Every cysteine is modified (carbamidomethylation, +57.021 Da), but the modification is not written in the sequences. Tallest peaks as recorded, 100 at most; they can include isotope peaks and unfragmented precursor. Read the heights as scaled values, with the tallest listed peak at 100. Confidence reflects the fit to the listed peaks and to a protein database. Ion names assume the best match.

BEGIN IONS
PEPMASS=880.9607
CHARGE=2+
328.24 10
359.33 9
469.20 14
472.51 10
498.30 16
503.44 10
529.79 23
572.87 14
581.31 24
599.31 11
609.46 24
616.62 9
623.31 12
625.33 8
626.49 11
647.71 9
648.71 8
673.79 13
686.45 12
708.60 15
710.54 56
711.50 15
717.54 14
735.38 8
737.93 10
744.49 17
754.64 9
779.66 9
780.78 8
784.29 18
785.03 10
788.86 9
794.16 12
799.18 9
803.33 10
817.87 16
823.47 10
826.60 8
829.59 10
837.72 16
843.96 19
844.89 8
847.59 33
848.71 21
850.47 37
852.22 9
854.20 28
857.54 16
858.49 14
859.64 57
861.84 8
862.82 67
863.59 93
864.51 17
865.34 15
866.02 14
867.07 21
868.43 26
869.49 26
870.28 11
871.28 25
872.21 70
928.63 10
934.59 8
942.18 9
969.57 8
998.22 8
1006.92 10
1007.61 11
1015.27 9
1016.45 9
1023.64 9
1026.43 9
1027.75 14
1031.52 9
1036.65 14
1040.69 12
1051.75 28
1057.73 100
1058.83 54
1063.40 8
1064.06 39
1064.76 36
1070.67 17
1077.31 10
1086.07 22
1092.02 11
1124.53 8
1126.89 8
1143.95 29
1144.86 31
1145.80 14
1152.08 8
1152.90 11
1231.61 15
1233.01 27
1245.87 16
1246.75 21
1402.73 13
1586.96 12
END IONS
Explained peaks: 359.33 (y3 +ALR) | 472.51 (y4 +L) | 609.46 (y5 +H) | 710.54 (y6 +T) | 847.59 (y7 +H) | 1057.73 (y9 +PL) | 1144.86 (y10 +S) | 1245.87 (y11 +T) | 717.54 (y13^2+ +ST) | 328.24 (b3 +[Ammonia-loss]-CIA) | 1402.73 (b13) | 1586.96 (b15 +AL) | 829.59 (y7-18) | 1040.69 (y9-17) | 498.30 (b5-18) | 599.31 (b6-18) | 686.45 (b7-18) | 872.21 (precursor-18^2+) | 711.50 (y6 13C) | 848.71 (y7 13C) | 1058.83 (y9 13C) | 1145.80 (y10 13C)
Best match: [Ammonia-loss]-CIASTTSPLHTHLALR, almost certain, 99%
Calculated mass: 1759.9039 Da
Error: +1.7 ppm
Matched intensity: 30%
From protein: Prostaglandin F2 receptor negative regulator (Ptgfrn, Q9WV91)
Protein positions: 169-184

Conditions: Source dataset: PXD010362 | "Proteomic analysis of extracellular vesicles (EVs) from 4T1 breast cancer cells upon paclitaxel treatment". Species of origin: Mus musculus. Recorded for this sample: strain: 4T1; material: extracellular vesicles; treatment: vehicle (cremophor); time: 72 h; medium: EV-depleted medium with 5% FBS. The instrument in this experiment was LTQ Orbitrap Elite. Fragments were measured at unit resolution, so match them within 0.5 m/z.